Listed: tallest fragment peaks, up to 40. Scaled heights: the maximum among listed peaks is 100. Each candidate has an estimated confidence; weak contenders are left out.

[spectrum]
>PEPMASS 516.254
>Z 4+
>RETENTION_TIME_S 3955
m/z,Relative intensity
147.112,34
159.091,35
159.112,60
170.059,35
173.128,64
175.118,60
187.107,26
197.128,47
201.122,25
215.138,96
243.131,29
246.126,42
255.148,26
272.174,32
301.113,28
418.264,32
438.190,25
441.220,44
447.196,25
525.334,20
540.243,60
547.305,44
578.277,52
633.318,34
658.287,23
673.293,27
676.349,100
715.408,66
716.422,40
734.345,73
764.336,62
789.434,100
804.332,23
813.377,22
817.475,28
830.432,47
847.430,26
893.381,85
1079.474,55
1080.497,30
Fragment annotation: {"y1": 175.12, "y3": 441.22, "y4": 578.28, "y6": 764.34, "y7": 893.38, "y7++": 447.20, "y9": 1079.47, "y9++": 540.24, "b3": 301.11, "y7-H2O++": 438.19}
Top hit: GDQLLSVNGVSVEGEHHER - 90%
Chemical formula: C85H136N28O32
Calculated mass: 2060.9875 Da
Share of listed intensity explained: 28%
Bond coverage: 7 of 18
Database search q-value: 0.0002
Residues the ladder does not order: G1-Q3, L4-V10, S11-V12, G14-E15, H17-E18

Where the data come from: Sampled organism(s): Mytilus edulis. Sample details: material: digestive gland mitochondria; extract: phosphoprotein enrichment; treatment: hypoxia-reoxygenation (10 min anoxia, 15 min reoxygenation). Peptides were produced with trypsin as the protease. Source instrument: Q Exactive.